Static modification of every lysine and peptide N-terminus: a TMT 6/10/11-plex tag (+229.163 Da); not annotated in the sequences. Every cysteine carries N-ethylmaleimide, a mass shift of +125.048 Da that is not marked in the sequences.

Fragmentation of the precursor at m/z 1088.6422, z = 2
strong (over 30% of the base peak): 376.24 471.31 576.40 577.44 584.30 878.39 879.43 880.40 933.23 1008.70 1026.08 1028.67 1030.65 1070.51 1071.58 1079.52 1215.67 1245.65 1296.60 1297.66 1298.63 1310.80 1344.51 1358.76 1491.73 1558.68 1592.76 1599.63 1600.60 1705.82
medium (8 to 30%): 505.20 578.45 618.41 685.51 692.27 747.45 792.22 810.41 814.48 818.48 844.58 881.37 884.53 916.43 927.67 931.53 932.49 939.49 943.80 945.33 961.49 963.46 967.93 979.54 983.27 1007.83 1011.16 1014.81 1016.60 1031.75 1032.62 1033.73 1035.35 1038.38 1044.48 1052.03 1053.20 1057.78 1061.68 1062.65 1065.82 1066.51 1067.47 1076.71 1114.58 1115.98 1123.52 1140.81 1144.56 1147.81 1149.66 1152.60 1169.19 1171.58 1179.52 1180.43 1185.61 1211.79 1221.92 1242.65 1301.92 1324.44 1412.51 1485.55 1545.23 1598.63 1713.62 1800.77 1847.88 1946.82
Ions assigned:
mz,ion
1079.52,parent-18^2
1245.65,b10
1592.76,y12
376.24,y1
1030.65,y7
1358.76,b11
1705.82,y13
1491.73,y11
471.31,b3
1215.67,y9
1558.68,b13
584.30,b4
961.49,b7
1847.88,y15
747.45,y4
1144.56,y8
685.51,b5
818.48,y5
618.41,y3
1032.62,b8
931.53,y6
814.48,b6-18
1033.73,b8+i
1031.75,y7+i
505.20,y2
Top hit: VAALTFEANVLAELEK
How sure: 99%
PTMs: only the fixed ones
Monoisotopic mass: 2175.2557 Da
Error: +6.5 ppm
Intensity explained: 26%
Cleavages seen: 13 of 15
Residues whose order the peaks leave open: F6-E7

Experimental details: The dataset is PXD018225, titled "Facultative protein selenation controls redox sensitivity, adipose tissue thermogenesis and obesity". Origin (species): Mus musculus. Proteins were cut into peptides with trypsin. Fragmentation: CID; instrument: LTQ Orbitrap Velos. Expect fragment mass errors of up to 0.5 m/z.